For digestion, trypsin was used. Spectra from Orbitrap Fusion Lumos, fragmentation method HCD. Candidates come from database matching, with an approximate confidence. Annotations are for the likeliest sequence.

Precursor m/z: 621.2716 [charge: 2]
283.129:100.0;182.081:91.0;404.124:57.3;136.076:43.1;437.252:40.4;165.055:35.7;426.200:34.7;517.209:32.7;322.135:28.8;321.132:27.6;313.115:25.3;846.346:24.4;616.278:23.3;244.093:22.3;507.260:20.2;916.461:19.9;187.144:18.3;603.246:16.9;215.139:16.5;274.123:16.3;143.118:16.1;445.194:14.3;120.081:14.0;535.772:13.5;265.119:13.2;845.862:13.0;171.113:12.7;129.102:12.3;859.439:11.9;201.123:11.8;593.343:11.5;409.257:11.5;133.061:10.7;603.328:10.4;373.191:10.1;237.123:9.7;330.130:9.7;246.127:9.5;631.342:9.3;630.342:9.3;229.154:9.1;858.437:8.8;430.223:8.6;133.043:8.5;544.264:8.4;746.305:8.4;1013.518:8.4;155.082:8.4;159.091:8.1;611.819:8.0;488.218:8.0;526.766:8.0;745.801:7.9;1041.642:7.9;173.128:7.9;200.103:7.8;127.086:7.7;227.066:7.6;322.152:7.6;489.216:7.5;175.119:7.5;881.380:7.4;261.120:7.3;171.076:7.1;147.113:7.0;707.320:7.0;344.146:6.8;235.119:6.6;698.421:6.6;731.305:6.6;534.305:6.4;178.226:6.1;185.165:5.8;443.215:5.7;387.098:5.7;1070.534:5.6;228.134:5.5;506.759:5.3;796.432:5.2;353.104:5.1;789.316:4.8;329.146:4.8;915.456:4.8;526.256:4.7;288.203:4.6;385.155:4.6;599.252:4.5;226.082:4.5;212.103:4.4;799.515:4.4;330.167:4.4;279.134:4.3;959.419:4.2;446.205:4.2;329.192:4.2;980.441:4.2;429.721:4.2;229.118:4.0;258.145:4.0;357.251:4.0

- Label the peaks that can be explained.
  y1 +Y: 182.081
y2 +T: 283.129
b2 +DQ: 244.093
b3 +C(+57.02): 404.124
b4 +I: 517.209
b5 +V: 616.278
b6 +D: 731.305
b8 +DI: 959.419
y2-H2O: 265.119
y6-H2O: 707.320
y8-H2O: 980.441
b2-H2O: 226.082
b2-NH3: 227.066
b3-NH3: 387.098
b5-NH3: 599.252
a4: 489.216
internal VDD: 330.130
internal DIT: 330.167
internal DDI: 344.146
internal C(+57.02)IV: 373.191
internal IVDD: 443.215
internal DDIT: 445.194
internal C(+57.02)IVD: 488.218
imm C(cam): 133.043
imm Y: 136.076

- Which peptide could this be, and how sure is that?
  DQC(+57.02)IVDDITY
Est. probability: 99%
Close rivals: none found

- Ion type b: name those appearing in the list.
  b2, b3, b4, b5, b6 and b8.

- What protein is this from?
  Fibronectin (FN1, P02751), residues 516 to 525.

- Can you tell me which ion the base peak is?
  The peak at m/z 283.129 belongs to y2, i.e. the last 2 residues (TY), charge 1+.

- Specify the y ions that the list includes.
  y1 and y2.